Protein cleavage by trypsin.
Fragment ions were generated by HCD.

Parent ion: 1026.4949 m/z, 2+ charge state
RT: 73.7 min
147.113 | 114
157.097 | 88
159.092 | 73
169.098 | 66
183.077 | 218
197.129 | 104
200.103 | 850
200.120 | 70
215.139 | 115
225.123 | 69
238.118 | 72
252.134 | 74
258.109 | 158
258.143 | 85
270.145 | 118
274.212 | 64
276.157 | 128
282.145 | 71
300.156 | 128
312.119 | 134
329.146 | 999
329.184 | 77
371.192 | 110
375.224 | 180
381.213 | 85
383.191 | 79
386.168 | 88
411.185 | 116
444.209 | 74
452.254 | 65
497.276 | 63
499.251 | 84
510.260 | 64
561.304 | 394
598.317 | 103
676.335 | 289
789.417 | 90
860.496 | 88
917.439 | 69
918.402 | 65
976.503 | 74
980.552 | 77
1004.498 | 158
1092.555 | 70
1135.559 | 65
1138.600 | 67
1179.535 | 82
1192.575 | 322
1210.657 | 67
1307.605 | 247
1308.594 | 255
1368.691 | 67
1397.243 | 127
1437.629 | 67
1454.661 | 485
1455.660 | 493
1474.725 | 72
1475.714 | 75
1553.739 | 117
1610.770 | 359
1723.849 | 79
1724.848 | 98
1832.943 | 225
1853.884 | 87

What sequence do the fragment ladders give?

The precursor has m/z 1026.4949 and charge 2+, which gives a neutral mass of 2050.975 Da.

We read the y series from the C-terminus, starting from water plus a proton (19.018):
y1 147.113: +128.095 = K
y2 276.157: +129.044 = E
y3 375.224: +99.067 = V
y4 561.304: +186.080 = W
y5 676.335: +115.031 = D
y6 789.417: +113.082 = L/I
y8 1004.498: +215.081 = possibly N + T, or Q + S
y10 1192.575: +188.077 = possibly G + M, or S + T
y11 1307.605: +115.030 = D
y12 1454.661: +147.056 = F
y13 1553.739: +99.078 = V
y14 1610.770: +57.031 = G
y15 1723.849: +113.079 = L/I
MH+ exceeds the last y ion by 328.13, corresponding to an open gap

b series from the N-terminal end, starting value H+ (1.007):
b2 200.103: +199.096 = possibly A + Q
b3 329.146: +129.043 = E
b5 499.251: +170.105 = possibly A + V, or G + L/I
b6 598.317: +99.066 = V
b 917.439: +319.122 = an open gap

Between the cleavages of b 917.439 and y 1192.575, by the precursor mass: 57.02 = G
Between the cleavages of b 917.439 and y 1004.498, by the precursor mass: 131.05 = M

Sequence with mass gaps: <gap 199.096>ELGVFDGM<gap 215.081>LDWVEK. L stands for leucine or isoleucine, which have the same mass.

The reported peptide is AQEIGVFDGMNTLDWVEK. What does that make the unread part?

- AQ: calculated 199.096, observed 199.096
- NT: calculated 215.091, observed 215.081
The whole peptide comes to 2050.967 Da, against 2050.975 measured.

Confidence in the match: 99%
Marked peaks: 147.113 is y1; 276.157 is y2; 375.224 is y3; 561.304 is y4; 676.335 is y5; 789.417 is y6; 1004.498 is y8; 1135.559 is y9; 1192.575 is y10; 1307.605 is y11; 1454.661 is y12; 1553.739 is y13; 1610.770 is y14; 1723.849 is y15; 200.103 is b2; 329.146 is b3; 499.251 is b5; 598.317 is b6; 917.439 is b9; 258.143 is y2-H2O; 1437.629 is y12-NH3; 183.077 is b2-NH3; 312.119 is b3-NH3; 157.097 is int. GV; 197.129 is int. TL-H2O; 215.139 is int. TL; 258.109 is int. QE; 282.145 is int. EIG-H2O; 300.156 is int. EIG; 329.184 is int. NTL; 371.192 is int. QEI; 444.209 is int. NTLD; 159.092 is immonium W; 1455.660 is y12+i; 1724.848 is y15+i